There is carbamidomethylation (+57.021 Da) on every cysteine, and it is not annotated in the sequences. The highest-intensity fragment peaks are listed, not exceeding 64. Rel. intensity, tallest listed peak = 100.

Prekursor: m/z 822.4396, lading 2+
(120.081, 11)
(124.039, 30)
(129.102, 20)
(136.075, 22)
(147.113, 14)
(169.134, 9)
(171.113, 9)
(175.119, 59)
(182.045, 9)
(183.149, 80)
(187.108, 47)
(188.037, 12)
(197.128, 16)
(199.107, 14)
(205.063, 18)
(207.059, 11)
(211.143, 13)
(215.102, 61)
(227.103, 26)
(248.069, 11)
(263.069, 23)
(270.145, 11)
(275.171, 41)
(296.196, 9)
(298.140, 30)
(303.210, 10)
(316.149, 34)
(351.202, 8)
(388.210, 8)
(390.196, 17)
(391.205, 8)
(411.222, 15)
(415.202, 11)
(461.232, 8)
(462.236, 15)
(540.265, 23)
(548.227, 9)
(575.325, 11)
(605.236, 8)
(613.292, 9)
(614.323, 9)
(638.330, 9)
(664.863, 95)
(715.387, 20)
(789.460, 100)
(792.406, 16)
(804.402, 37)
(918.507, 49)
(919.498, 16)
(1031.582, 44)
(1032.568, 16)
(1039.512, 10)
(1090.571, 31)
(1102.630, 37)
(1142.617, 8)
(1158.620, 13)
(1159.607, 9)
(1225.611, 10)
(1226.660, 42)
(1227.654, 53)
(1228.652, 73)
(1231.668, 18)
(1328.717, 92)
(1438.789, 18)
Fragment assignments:
y1 +R	175.12
y2 +K	303.21
y6	789.46
y7 +E	918.51
y8 +L	1031.58
y9 +A	1102.63
y10 +E	1231.67
y11 +P	1328.72
y11++	664.86
y12++ +T	715.39
b2 +DV	215.10
b3 +T	316.15
b3-H2O	298.14
a2	187.11
TP-CO internal	171.11
PL-CO internal	183.15
TP internal	199.11
PL internal	211.14
PE internal	227.10
PEAL internal	411.22
PEALE internal	540.27
F immonium	120.08
Proposed sequence: DVTPEALEPLFEKR
Chance of being right: 0.99
PTMs: none
Molecular formula: C74H118N18O24
Calculated monoisotopic mass: 1642.8566 Da
Precursor error: +4.9 ppm
Intensity explained: 55%
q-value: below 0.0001
Observed mass: 1642.865 Da
Order taken from the database: D1-V2, P9-E12

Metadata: Cleaved with trypsin. Acquisition details: instrument Orbitrap Exploris 480, fragmentation HCD.